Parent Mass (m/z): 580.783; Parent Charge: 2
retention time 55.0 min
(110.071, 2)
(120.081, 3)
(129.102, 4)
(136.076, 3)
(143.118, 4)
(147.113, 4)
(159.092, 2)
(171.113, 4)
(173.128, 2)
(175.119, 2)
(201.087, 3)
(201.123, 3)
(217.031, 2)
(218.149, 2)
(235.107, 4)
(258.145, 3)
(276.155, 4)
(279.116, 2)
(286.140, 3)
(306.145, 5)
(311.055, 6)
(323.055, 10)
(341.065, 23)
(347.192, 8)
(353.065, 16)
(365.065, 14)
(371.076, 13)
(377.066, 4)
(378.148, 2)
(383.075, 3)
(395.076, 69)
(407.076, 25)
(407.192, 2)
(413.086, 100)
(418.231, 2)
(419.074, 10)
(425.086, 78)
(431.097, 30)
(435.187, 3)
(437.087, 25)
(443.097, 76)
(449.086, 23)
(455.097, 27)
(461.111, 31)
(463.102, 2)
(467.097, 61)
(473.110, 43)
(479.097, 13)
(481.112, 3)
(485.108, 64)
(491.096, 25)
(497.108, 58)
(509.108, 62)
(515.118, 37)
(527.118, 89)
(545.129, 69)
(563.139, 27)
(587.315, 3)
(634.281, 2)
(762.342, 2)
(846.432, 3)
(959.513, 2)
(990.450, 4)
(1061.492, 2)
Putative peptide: VADIQDWDAK
Est. probability: 90%
Molecular formula: C51H77N13O18
Calculated monoisotopic mass: 1159.5510 Da
Cleavages seen: 7 of 9
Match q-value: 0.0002
From protein: E3 ubiquitin ligase complex SCF subunit (A0A0F7SP47)
Protein's organism: Phaffia rhodozyma
Observed mass: 1159.551 Da
Order taken from the database: D6-D8
Ion assignments:
ion	m/z
y1	147.113
y2	218.149
y5	634.281
y6	762.342
y8	990.450
y9	1061.492
b2	171.113
b3	286.140
y1-H2O	129.102
y2-NH3	201.123
a2	143.118
a3	258.145
immonium W	159.092

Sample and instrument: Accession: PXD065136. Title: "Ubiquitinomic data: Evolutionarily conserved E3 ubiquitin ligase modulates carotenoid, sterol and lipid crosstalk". The sample was taken from Phaffia rhodozyma. Proteins were extracted from 12 h cultures in urea buffer, alkylated with iodoacetamide, digested with trypsin and desalted on C18. K-ε-GG peptides were enriched by antibody. Analysis used nanoLC C18 on a Q Exactive HF-X in positive mode, DDA top20 with HCD. Sample conditions: strain: CBS 6938; material: cells; time: 12 h culture; extract: K-ε-GG ubiquitin remnant peptide enrichment. The protein sample was treated with trypsin for digestion. Fragmentation: HCD; instrument: Q Exactive HF-X.